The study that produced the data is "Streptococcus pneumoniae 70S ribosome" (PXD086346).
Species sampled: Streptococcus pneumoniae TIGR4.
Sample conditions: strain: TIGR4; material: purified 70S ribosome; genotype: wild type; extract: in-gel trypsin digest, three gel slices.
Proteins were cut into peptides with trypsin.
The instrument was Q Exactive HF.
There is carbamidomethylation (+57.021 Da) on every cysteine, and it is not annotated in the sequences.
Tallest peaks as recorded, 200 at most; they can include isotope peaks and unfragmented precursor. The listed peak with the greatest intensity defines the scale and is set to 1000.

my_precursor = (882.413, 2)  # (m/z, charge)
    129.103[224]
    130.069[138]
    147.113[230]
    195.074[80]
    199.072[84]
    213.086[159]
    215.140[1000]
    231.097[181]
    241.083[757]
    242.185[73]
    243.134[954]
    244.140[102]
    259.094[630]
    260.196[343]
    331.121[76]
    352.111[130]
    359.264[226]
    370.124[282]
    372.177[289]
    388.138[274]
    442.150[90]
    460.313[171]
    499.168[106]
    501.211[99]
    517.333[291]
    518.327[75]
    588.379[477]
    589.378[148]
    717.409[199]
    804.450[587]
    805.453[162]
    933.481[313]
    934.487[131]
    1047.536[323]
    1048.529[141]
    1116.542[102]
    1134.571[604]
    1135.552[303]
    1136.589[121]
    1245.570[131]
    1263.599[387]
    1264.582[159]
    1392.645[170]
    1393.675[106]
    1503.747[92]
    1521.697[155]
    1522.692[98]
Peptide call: IEEEESNESEAGTVLK
P(correct): 99%
Not ruled out: none
Mods: none
Molecular formula: C72H118N18O33
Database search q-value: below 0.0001
Organism: Streptococcus pneumoniae
Neutral mass: 1762.811 Da
Peak identities:
y1: 147.113
y2: 260.196
y3: 359.264
y4: 460.313
y5: 517.333
y6: 588.379
y7: 717.409
y8: 804.450
y9: 933.481
y10: 1047.536
y11: 1134.571
y12: 1263.599
y13: 1392.645
y14: 1521.697
b2: 243.134
b3: 372.177
b4: 501.211
y1-H2O: 129.103
y2-H2O: 242.185
y11-H2O: 1116.542
y12-H2O: 1245.570
a2: 215.140
int EE-CO: 231.097
int EE-H2O: 241.083
int EE: 259.094
int EEE-H2O: 370.124
int EEE: 388.138
b2 M+1: 244.140
y6 M+1: 589.378
y8 M+1: 805.453
y9 M+1: 934.487
y14 M+1: 1522.692